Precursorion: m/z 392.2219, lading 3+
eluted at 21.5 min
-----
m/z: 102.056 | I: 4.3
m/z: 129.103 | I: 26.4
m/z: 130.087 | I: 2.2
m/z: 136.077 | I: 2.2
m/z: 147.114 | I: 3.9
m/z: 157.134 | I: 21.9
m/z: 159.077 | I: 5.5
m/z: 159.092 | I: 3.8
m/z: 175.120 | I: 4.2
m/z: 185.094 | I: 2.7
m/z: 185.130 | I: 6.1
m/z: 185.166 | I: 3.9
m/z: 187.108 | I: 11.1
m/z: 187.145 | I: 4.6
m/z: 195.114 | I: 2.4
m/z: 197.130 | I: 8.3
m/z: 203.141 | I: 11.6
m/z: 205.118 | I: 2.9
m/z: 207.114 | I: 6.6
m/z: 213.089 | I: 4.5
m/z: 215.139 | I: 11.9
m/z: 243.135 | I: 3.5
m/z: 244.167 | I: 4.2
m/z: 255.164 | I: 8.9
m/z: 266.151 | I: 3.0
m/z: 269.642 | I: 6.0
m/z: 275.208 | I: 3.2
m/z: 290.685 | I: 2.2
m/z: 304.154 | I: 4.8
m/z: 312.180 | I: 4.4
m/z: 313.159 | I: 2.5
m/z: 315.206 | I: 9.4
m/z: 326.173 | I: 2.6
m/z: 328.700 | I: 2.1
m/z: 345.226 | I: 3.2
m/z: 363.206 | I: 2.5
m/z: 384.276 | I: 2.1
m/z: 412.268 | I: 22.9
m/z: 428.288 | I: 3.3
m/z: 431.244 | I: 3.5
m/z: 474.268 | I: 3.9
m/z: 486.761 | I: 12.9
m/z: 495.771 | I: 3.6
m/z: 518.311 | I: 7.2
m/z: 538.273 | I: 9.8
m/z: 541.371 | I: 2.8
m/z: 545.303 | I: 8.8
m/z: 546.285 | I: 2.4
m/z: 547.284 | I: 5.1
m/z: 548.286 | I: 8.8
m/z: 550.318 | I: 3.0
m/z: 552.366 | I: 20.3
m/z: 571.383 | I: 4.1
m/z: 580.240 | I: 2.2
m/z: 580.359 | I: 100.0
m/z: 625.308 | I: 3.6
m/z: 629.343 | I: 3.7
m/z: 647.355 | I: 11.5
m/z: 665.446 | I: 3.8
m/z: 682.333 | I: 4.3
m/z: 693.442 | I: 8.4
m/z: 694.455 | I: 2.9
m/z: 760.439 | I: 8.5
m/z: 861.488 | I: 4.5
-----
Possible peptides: {"ALETLEGWKK": 0.99}
Modified residues: none
Elemental formula: C54H87N13O16
Calculated monoisotopic mass: 1173.6394 Da
Bonds covered: 7 of 9
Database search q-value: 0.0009
Protein match: Methylenetetrahydrofolate--tRNA-(uracil-5-)-methyltransferase TrmFO (trmFO, A0A1M6EXW7)
Position in protein: 424-433
Measured neutral mass: 1173.644 Da
Ions assigned:
147.114  y1
275.208  y2
518.311  y4
647.355  y5
760.439  y6
861.488  y7
431.244  y7++
495.771  y8++
185.130  b2
129.103  y1-H2O
130.087  y1-NH3
629.343  y5-H2O
486.761  y8-H2O++
157.134  a2
102.056  immonium E
159.092  immonium W

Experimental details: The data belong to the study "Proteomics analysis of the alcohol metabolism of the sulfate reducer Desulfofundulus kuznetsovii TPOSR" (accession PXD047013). Taxonomy: Desulfofundulus sp. TPOSR. Sample conditions: strain: TPOSR (DSM 110707); genome: GCF_011393055.1; material: cells; treatment: lactate (20 mM) as electron donor; time: mid-exponential phase. The digestion used trypsin. How were the spectra acquired? On Orbitrap Exploris 480, using HCD.